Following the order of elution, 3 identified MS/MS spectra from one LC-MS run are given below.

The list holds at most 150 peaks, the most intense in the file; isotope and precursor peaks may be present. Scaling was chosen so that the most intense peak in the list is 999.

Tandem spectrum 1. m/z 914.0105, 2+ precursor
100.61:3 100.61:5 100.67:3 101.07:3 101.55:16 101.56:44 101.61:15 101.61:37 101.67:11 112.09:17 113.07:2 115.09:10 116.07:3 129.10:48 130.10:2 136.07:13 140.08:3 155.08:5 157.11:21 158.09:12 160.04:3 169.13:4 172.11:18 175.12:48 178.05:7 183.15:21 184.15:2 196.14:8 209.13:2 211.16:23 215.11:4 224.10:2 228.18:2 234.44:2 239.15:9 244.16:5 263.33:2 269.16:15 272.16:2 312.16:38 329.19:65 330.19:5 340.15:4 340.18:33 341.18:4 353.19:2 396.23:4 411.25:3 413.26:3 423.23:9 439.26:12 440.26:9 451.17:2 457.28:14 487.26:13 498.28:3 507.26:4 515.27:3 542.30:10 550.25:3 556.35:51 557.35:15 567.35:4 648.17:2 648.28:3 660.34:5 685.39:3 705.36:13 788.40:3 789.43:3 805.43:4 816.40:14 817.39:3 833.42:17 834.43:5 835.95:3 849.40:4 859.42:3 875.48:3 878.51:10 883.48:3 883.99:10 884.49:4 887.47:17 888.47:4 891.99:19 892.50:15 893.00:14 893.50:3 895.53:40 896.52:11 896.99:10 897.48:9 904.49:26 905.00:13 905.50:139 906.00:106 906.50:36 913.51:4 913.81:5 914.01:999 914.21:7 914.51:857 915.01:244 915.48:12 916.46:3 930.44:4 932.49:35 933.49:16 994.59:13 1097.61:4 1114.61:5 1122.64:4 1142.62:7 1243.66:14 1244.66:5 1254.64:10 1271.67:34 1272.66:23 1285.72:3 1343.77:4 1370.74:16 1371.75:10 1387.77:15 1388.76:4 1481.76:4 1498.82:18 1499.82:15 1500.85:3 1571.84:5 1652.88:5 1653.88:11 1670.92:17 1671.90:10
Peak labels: [(914.01, "precursor^2"), (914.51, "precursor^2 iso1"), (915.01, "precursor^2 iso2"), (905.50, "precursor-NH3^2"), (906.00, "precursor-NH3^2 iso1"), (329.19, "y3"), (556.35, "y5"), (175.12, "y1"), (895.53, "y8"), (312.16, "y3-NH3"), (906.50, "precursor-NH3^2 iso2"), (932.49, "b9"), (1271.67, "b12"), (340.18, "internal PIE"), (904.49, "a9"), (1272.66, "b12 iso1"), (157.11, "y1-H2O"), (1498.82, "b14"), (1670.92, "y16"), (112.09, "R-NH3 immonium"), (833.42, "b8"), (933.49, "b9 iso1"), (1370.74, "b13"), (1499.82, "b14 iso1"), (557.35, "y5 iso1"), (457.28, "y4"), (816.40, "b8-NH3"), (705.36, "b7"), (994.59, "y9"), (136.07, "Y immonium"), (158.09, "y1-NH3"), (439.26, "y8-H2O^2"), (1653.88, "y16-NH3"), (542.30, "b6"), (1254.64, "b12-NH3"), (1371.75, "b13 iso1"), (878.51, "y8-NH3"), (239.15, "b2-NH3"), (1142.62, "b11"), (1571.84, "y15"), (155.08, "internal PG"), (834.43, "b8 iso1"), (330.19, "y3 iso1"), (1652.88, "b16"), (1122.64, "y10"), (215.11, "y2-NH3"), (805.43, "a8"), (567.35, "internal PIEVK"), (685.39, "y6"), (817.39, "b8-NH3 iso1"), (1285.72, "y11"), (835.95, "y16^2"), (789.43, "b15-H2O^2"), (101.07, "Q immonium"), (515.27, "b10^2"), (353.19, "b4-NH3"), (228.18, "a2")]
What it could be:
* RVGGATYQVPIEVKPGR: 99%

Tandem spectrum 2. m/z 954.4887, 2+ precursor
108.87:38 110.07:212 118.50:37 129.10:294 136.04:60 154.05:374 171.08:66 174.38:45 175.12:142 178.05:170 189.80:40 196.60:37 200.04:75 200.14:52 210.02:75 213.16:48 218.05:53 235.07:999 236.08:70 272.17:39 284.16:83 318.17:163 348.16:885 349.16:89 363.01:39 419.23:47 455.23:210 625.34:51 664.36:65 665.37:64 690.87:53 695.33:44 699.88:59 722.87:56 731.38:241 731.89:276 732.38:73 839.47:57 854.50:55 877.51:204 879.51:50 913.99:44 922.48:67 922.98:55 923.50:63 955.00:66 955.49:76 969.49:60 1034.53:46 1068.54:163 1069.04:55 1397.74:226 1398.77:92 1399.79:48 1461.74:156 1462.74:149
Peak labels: [(235.07, "b2"), (348.16, "b3"), (129.10, "y1-H2O"), (731.89, "y14^2 iso1"), (731.38, "y14^2"), (1397.74, "y14-CH4SO"), (110.07, "H immonium"), (455.23, "y4"), (318.17, "y3"), (1461.74, "y14"), (1462.74, "y14 iso1"), (349.16, "b3 iso1"), (284.16, "b3-CH4SO"), (732.38, "y14^2 iso2"), (236.08, "b2 iso1"), (171.08, "b2-CH4SO"), (839.47, "y8"), (722.87, "y14-NH3^2"), (625.34, "y6"), (213.16, "internal IV")]
What it could be:
* SM[Oxidation]IVPAM[Oxidation]LGHTIAVHNGK: 90%

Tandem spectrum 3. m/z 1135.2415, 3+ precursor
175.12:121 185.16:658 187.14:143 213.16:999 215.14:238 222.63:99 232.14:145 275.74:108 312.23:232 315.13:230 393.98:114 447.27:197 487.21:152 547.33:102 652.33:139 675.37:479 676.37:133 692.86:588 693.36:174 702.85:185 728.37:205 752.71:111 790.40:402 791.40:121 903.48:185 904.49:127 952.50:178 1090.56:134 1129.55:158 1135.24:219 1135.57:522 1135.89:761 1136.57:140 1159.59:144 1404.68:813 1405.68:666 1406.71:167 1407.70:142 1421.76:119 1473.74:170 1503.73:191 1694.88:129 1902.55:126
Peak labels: [(213.16, "b2"), (1404.68, "y13"), (1405.68, "y13 iso1"), (185.16, "a2"), (692.86, "b14-H2O^2"), (675.37, "y6"), (790.40, "y7"), (312.23, "b3"), (315.13, "internal AGAD"), (1135.24, "precursor^3"), (728.37, "b15-H2O^2"), (447.27, "y4"), (1503.73, "y14"), (702.85, "y13^2"), (903.48, "y8"), (693.36, "b14-H2O^2 iso1"), (1473.74, "b15"), (1129.55, "precursor-NH3^3"), (232.14, "y2"), (1159.59, "b11"), (676.37, "y6 iso1"), (904.49, "y8 iso1"), (175.12, "y1")]
What it could be:
* VLVFATGDRAEAATAAGADIVGSDELIDEVSKGR: 90%

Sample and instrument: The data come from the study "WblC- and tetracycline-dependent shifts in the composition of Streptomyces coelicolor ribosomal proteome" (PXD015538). This sample is of Streptomyces coelicolor A3(2) origin. The study tests whether the antibiotic-responsive transcription factor WblC (WhiB7) changes the protein composition of ribosomes during tetracycline stress in Streptomyces coelicolor. 70S ribosome fractions from untreated wild type, tetracycline-treated wild type and tetracycline-treated ΔwblC cells were compared by label-free quantitative proteomics. Conditions of this sample: strain: A3(2); material: 70S ribosome fraction; genotype: wblC deletion mutant; treatment: tetracycline; dose: 0.25 µg/ml; time: 2 h. Proteolytic enzyme: trypsin. Instrument and fragmentation method: Q Exactive, HCD.